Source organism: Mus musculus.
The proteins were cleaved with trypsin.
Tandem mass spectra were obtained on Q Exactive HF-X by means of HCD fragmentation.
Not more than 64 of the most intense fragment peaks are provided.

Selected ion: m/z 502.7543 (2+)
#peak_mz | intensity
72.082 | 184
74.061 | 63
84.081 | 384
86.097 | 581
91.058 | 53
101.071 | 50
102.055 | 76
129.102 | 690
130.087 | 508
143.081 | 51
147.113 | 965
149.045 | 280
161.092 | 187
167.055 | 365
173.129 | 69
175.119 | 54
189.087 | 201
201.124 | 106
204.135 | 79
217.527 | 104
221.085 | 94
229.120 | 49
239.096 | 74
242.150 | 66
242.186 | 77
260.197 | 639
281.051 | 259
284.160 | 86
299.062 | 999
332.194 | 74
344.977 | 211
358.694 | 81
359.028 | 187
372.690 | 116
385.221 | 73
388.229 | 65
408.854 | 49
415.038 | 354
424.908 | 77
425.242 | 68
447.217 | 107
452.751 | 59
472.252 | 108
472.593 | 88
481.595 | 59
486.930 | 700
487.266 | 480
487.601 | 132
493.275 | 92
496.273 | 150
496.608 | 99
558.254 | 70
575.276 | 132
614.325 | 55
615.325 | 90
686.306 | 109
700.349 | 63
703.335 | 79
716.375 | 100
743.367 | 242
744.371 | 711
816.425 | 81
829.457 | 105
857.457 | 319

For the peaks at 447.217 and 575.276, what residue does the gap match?
A gap of 128.059 fits glutamine (Q), residue mass 128.059.

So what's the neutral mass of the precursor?
With 1.00728 as the proton mass, (m/z − 1.00728) × 2 = 1003.494 Da.

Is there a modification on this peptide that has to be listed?
No, nothing to report.

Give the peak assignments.
y1 +K 147.113
y2 +G 204.135
y3 +Q 332.194
y4 +D 447.217
y5 +Q 575.276
y6 +Q 703.335
y7 +L 816.425
b2 +TS 189.087
y1-H2O 129.102
y1-NH3 130.087
y5-NH3 558.254
y6-NH3 686.306
b3-H2O 284.160
a1 74.061
a2 161.092
imm(K-NH3) 84.081
imm(L/I) 86.097
imm(Q) 101.071

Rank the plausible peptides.
  TSLQQDQGK, 99%

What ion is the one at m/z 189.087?
That's b2 at m/z 189.087, in other words the first 2 residues (TS), charge 1+.

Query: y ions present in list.
y1, y2, y3, y4, y5, y6 and y7.

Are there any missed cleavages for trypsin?
No missed sites.